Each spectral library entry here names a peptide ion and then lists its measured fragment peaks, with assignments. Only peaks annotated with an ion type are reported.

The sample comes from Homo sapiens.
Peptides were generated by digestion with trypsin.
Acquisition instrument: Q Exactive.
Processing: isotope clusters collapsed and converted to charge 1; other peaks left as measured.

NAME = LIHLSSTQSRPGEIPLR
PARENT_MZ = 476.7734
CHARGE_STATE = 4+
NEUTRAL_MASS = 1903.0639
# mz;RA;assignment
101.071;111;Imm-Q
110.071;545;Imm-H
158.092;49;y1-NH3
175.119;454;y1
183.148;83;internal IP-CO
193.131;293;y3++
199.180;162;a2
211.144;61;internal IP
223.155;185;internal IH-CO
251.150;459;internal IH
271.176;51;y2-NH3
288.202;211;y2
338.182;52;internal HLS
346.223;72;b3-H2O
364.233;596;b3
368.229;128;y3-NH3
385.255;999;y3
451.266;54;internal IHLS
498.339;122;y4
564.350;115;b5
567.824;81;y10-H2O++
627.347;108;y11++
633.373;68;b6-H2O
781.455;309;y7
1024.587;882;y9
1135.621;498;y10-NH3
1152.648;839;y10
1340.717;76;y12
1406.732;173;b13
1427.750;93;y13
1540.832;49;y14
Reliability: confident, 99%